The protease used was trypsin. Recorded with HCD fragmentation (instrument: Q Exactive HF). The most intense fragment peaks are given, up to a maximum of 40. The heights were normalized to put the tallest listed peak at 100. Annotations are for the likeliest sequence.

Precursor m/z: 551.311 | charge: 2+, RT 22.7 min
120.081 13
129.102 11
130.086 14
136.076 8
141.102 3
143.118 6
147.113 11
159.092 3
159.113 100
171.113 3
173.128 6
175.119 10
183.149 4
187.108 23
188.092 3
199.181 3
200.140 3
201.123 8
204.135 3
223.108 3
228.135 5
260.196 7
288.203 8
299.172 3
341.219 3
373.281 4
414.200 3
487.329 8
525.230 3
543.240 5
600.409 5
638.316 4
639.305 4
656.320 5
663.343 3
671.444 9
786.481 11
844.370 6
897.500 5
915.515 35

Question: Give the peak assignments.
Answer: 147.11 (y1), 260.20 (y2), 373.28 (y3), 487.33 (y4), 600.41 (y5), 671.44 (y6), 915.52 (y8), 187.11 (b2), 129.10 (y1-H2O), 130.09 (y1-NH3), 897.50 (y8-H2O), 159.11 (a2), 200.14 (int LN-CO), 228.14 (int LN), 299.17 (int ALN), 341.22 (int LNI), 414.20 (int DALN)

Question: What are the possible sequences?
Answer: SVEDALNILK
How sure: 99%

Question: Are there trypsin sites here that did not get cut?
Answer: No missed sites.

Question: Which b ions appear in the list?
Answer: b2.

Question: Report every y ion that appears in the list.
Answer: y1, y2, y3, y4, y5, y6 and y8.